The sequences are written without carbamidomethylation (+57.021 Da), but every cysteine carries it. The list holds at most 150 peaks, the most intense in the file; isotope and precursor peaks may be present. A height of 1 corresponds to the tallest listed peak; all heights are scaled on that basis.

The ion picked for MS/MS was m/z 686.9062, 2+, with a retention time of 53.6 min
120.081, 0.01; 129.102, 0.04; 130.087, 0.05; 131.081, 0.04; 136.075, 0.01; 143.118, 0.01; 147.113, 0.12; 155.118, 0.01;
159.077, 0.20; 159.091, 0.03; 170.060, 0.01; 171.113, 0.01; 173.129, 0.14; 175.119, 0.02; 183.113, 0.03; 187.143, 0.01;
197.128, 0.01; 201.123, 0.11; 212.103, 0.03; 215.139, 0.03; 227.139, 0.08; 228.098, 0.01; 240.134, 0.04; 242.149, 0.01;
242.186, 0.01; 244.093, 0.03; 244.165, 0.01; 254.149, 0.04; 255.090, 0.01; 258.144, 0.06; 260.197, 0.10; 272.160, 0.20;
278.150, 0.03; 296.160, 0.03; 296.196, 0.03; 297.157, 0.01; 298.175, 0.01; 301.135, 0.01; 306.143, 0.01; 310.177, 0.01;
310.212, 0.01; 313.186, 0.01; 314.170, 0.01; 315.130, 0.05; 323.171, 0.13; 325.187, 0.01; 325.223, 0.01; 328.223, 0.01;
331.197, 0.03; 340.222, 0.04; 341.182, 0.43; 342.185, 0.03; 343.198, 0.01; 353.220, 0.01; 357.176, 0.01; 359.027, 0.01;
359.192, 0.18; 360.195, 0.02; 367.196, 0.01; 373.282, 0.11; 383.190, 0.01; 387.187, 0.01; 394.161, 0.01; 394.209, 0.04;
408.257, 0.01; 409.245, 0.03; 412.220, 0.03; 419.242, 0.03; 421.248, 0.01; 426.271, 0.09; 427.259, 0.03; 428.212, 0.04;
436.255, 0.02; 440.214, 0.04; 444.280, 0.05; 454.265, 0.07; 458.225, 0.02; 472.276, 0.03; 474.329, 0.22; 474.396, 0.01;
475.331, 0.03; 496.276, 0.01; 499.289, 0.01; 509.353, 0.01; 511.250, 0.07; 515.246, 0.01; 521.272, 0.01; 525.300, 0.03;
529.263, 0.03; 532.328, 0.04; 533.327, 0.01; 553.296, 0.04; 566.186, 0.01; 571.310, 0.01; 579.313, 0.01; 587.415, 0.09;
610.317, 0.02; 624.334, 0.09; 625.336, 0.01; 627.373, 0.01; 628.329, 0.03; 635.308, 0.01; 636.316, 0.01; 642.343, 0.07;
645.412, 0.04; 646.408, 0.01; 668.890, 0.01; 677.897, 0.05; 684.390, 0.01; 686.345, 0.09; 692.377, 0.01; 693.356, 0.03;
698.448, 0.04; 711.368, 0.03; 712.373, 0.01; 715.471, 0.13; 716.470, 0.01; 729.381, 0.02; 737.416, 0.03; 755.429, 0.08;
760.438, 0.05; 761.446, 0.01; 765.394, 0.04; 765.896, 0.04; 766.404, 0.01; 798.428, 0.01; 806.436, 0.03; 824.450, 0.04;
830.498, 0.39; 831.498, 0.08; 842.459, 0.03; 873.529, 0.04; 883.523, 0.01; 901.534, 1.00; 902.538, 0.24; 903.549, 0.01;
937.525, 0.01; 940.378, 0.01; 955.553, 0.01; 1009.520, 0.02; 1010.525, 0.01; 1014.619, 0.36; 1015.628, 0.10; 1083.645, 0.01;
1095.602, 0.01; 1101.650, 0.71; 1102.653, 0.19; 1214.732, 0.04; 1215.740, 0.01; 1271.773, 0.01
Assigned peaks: 147.113: y1 +K | 260.197: y2 +L | 373.282: y3 +L | 474.329: y4 +T | 587.415: y5 +I | 715.471: y6 +Q | 830.498: y7 +D | 901.534: y8 +A | 1014.619: y9 +I | 1101.650: y10 +S | 1214.732: y11 +L | 159.077: b2 +TG | 272.160: b3 +L | 359.192: b4 +S | 472.276: b5 +I | 129.102: y1-H2O | 130.087: y1-NH3 | 242.186: y2-H2O | 698.448: y6-NH3 | 883.523: y8-H2O | 1083.645: y10-H2O | 627.373: y12-H2O^2 | 254.149: b3-H2O | 341.182: b4-H2O | 454.265: b5-H2O | 525.300: b6-H2O | 1095.602: b11-H2O | 131.081: a2 | 244.165: a3 | 331.197: a4 | 444.280: a5 | 677.897: prec-H2O^2 | 143.118: int. GL-CO | 171.113: int. GL | 173.129: int. LS-CO | 183.113: int. LS-H2O | 187.143: int. IT-CO | 197.128: int. IT-H2O | 201.123: int. LS | 215.139: int. IT | 240.134: int. GLS-H2O | 242.149: int. QI | 244.093: int. DQ | 258.144: int. GLS | 310.212: int. ITL-H2O | 315.130: int. ADQ | 325.187: int. QIT-H2O | 328.223: int. ITL | 343.198: int. QIT | 357.176: int. DQI | 387.187: int. SIAD | 428.212: int. IADQ | 458.225: int. DQIT | 342.185: b4-H2O 13C | 360.195: b4 13C | 475.331: y4 13C | 716.470: y6 13C | 831.498: y7 13C | 902.538: y8 13C | 903.549: y8 13C2 | 1015.628: y9 13C | 1102.653: y10 13C | 1215.740: y11 13C
Suggested sequence: TGLSIADQITLLK, probability 99%
Modifications: none; Chemical formula: C61H109N15O20; Theoretical neutral mass: 1371.7973 Da; Bond coverage: 11 of 12; Source protein: Retinoic acid receptor gamma (RARG, P13631); Location: 252-264; Organism: Homo sapiens; Observed mass: 1371.798 Da; Residues whose order the peaks leave open: T1-G2

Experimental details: The sample was taken from Homo sapiens. Fragmented by HCD.